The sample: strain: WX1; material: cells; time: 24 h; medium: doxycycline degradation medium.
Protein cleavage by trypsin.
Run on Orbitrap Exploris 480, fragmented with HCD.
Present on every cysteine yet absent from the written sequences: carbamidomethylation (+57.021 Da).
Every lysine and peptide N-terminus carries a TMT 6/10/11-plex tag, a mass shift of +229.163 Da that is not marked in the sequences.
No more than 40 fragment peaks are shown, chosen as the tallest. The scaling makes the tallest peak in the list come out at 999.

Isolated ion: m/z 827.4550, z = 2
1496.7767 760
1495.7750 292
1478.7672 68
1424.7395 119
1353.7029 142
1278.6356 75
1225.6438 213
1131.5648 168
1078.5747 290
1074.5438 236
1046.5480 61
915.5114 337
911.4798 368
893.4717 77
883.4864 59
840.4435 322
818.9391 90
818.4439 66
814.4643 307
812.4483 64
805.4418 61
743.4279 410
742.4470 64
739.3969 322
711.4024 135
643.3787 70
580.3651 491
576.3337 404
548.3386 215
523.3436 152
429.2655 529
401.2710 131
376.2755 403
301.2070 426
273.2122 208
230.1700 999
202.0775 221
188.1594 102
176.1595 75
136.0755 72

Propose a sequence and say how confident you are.
AQFYTAYGFK - secure, 99%

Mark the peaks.
136.0755 (imm. Y), 230.1700 (cleaved tag), 273.2122 (a1), 301.2070 (b1), 376.2755 (y1), 401.2710 (a2), 429.2655 (b2), 523.3436 (y2), 548.3386 (a3), 576.3337 (b3), 580.3651 (y3), 711.4024 (a4), 739.3969 (b4), 743.4279 (y4), 812.4483 (a5), 814.4643 (y5), 818.4439 (p-18^2), 818.9391 (p-17^2), 840.4435 (b5), 883.4864 (a6), 893.4717 (b6-18), 911.4798 (b6), 915.5114 (y6), 1046.5480 (a7), 1074.5438 (b7), 1078.5747 (y7), 1131.5648 (b8), 1225.6438 (y8), 1278.6356 (b9), 1353.7029 (y9)

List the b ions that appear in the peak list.
b1, b2, b3, b4, b5, b6, b7, b8 and b9.

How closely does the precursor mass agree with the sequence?
Calculated m/z: 827.4557; error: -0.8 ppm.